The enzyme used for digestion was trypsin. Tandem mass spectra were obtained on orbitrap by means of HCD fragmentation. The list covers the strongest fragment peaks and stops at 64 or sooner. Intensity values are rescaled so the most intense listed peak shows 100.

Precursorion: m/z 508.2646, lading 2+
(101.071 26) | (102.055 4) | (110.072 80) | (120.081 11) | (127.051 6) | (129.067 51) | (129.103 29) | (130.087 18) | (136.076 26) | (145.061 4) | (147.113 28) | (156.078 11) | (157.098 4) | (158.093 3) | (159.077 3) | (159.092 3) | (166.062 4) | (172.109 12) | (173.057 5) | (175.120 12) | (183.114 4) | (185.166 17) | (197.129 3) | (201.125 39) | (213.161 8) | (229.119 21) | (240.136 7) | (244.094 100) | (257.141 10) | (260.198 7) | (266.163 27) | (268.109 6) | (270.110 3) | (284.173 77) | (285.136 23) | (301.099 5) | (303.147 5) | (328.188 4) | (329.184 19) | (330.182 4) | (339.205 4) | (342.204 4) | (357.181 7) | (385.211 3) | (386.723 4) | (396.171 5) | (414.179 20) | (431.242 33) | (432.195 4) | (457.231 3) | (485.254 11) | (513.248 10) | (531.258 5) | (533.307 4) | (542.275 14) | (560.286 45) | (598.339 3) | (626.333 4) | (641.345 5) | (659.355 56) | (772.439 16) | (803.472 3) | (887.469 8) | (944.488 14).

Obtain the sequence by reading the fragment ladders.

Neutral precursor mass: 1014.515 Da, from m/z 508.2646 at charge 2+.

y ladder (C-terminus first), start = water + proton (19.018):
y1 147.113: +128.095 = K
y2 284.173: +137.060 = H
y3 431.242: +147.069 = F
y4 560.286: +129.044 = E
y5 659.355: +99.069 = V
y6 772.439: +113.084 = L/I
y7 887.469: +115.030 = D
y8 944.488: +57.019 = G
From the last y ion to the whole peptide (MH+): 71.03 = A

b series read N-terminus first; origin at a proton (1.007):
b ion 129.067: +128.060 = perhaps Q, or A + G (order unknown)
b ion 244.094: +115.027 = D
b ion 357.181: +113.087 = L/I

The matching sequence is AGDLVEFHK, which has a calculated mass of 1014.513 Da. Note that the steps do not separate L from I.

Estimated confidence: high
Fragment annotation:
  101.071 a2+
  102.055 Imm-E
  110.072 Imm-H
  120.081 Imm-F
  129.067 b2+
  129.103 y1-H2O+
  130.087 y1-NH3+
  145.061 GD-CO internal
  147.113 y1+
  173.057 GD internal
  185.166 LV-CO internal
  201.125 DL-CO internal
  213.161 LV internal
  229.119 DL internal
  244.094 b3+
  257.141 FH-CO internal
  266.163 y2-H2O+
  284.173 y2+
  285.136 FH internal
  328.188 DLV internal
  329.184 a4+
  330.182 y5++
  342.204 LVE internal
  357.181 b4+
  385.211 GDLV internal
  386.723 y6++
  396.171 EFH-H2O internal
  414.179 EFH internal
  431.242 y3+
  457.231 DLVE internal
  513.248 VEFH internal
  542.275 y4-H2O+
  560.286 y4+
  641.345 y5-H2O+
  659.355 y5+
  772.439 y6+
  887.469 y7+
  944.488 y8+